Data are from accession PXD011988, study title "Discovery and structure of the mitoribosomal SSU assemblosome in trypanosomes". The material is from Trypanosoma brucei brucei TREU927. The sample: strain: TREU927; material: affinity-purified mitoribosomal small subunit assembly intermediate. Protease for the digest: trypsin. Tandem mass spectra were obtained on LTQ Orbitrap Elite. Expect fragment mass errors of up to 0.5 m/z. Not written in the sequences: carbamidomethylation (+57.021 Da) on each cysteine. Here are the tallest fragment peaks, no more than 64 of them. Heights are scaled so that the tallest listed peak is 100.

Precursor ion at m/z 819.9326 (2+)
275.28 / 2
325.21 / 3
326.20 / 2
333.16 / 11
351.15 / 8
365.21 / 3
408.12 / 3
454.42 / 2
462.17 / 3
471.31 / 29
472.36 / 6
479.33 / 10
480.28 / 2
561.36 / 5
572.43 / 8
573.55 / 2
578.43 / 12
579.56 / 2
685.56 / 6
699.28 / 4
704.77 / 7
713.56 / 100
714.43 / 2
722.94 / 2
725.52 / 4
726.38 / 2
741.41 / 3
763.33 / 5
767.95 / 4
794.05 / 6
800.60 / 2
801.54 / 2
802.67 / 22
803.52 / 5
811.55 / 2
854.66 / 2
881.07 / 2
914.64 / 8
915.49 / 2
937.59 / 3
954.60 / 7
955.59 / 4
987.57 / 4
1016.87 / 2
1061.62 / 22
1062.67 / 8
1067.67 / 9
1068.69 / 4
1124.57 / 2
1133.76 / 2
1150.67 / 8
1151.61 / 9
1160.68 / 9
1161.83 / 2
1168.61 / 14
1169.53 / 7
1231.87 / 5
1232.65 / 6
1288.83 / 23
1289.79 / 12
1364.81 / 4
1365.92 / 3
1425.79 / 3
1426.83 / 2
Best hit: NVHGAVFNDLTPVQK 99%
Mods: none | Elemental formula: C73H115N21O22 | Theoretical neutral mass: 1637.8526 Da | Precursor mass error: -1.2 ppm | Bonds covered: 11 of 14 | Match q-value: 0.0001 | Protein: Uncharacterized protein (TB927.1.1200, Q4GZ99) | Neutral mass: 1637.851 Da | Stretches of unproven order: N1-V2, P12-V13, Q14-K15
Peak assignments:
275.28 / 2 y2
325.21 / 3 unknown
326.20 / 2 unknown
333.16 / 11 b3-H2O
351.15 / 8 b3
365.21 / 3 unknown
408.12 / 3 b4
454.42 / 2 y4-NH3
462.17 / 3 b5-NH3
471.31 / 29 y4
472.36 / 6 y4 isotope
479.33 / 10 b5
480.28 / 2 b5 isotope
561.36 / 5 b6-NH3
572.43 / 8 y5
573.55 / 2 y5 isotope
578.43 / 12 b6
579.56 / 2 b6 isotope
685.56 / 6 y6
699.28 / 4 unknown
704.77 / 7 unknown
713.56 / 100 y13++
714.43 / 2 unknown
722.94 / 2 unknown
725.52 / 4 b7
726.38 / 2 unknown
741.41 / 3 unknown
763.33 / 5 unknown
767.95 / 4 unknown
794.05 / 6 unknown
800.60 / 2 y7
801.54 / 2 unknown
802.67 / 22 unknown
803.52 / 5 unknown
811.55 / 2 unknown
854.66 / 2 unknown
881.07 / 2 unknown
914.64 / 8 y8
915.49 / 2 y8 isotope
937.59 / 3 b9-NH3
954.60 / 7 b9
955.59 / 4 b9 isotope
987.57 / 4 unknown
1016.87 / 2 unknown
1061.62 / 22 y9
1062.67 / 8 y9 isotope
1067.67 / 9 b10
1068.69 / 4 b10 isotope
1124.57 / 2 unknown
1133.76 / 2 unknown
1150.67 / 8 b11-H2O
1151.61 / 9 b11-NH3
1160.68 / 9 y10
1161.83 / 2 y10 isotope
1168.61 / 14 b11
1169.53 / 7 b11 isotope
1231.87 / 5 y11
1232.65 / 6 unknown
1288.83 / 23 y12
1289.79 / 12 y12 isotope
1364.81 / 4 b13
1365.92 / 3 b13 isotope
1425.79 / 3 y13
1426.83 / 2 y13 isotope